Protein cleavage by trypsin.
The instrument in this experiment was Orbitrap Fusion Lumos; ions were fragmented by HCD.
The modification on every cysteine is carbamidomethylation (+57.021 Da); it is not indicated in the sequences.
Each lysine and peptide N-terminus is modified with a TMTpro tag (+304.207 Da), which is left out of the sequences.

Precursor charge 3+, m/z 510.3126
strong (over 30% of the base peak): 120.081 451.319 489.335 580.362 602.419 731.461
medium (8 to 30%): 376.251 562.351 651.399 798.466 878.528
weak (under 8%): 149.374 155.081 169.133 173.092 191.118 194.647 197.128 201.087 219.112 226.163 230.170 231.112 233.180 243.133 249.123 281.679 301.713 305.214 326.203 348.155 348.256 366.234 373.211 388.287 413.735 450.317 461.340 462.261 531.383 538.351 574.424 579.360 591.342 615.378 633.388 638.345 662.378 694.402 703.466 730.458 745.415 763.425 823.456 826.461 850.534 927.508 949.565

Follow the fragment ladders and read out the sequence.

Taking the precursor at m/z 510.3126 with its charge of 3+, we get a neutral mass of 1527.916 Da.

y ladder as read from the C-terminus, with water plus a proton (19.018) as the base:
y1 451.319: +432.301 = K(+304.21)
y2 580.362: +129.043 = E
y3 651.399: +71.037 = A
y4 798.466: +147.067 = F
y5 927.508: +129.042 = E
From: last y ion; to: whole peptide (MH+); difference: 601.42 = an unread stretch

For the b series, read from the N-terminus and start from a proton (1.007):
b1 376.251: +375.244 = A with the terminal +304.21
b2 489.335: +113.084 = L/I
b3 602.419: +113.084 = L/I
b4 731.461: +129.042 = E
b5 878.528: +147.067 = F
b6 949.565: +71.037 = A
Remainder from the last b ion to MH+ minus water: 561.35 = a gap, perhaps E + K(+304.21)

The spectrum is assigned to AILEFAEK, calculated mass 1527.916 Da. These steps cannot tell L from I.

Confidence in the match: confident
Fragment annotation:
120.081,Imm-F
173.092,internal AE-CO
191.118,internal FA-CO
201.087,internal AE
219.112,internal FA
226.163,y1++
243.133,internal LE
281.679,y2-H2O++
305.214,whole tag
326.203,y3++
348.155,internal EFA
348.256,a1
376.251,b1
451.319,y1
461.340,a2
489.335,b2
562.351,y2-H2O
574.424,a3
580.362,y2
602.419,b3
633.388,y3-H2O
651.399,y3
703.466,a4
731.461,b4
798.466,y4
850.534,a5
878.528,b5
927.508,y5
949.565,b6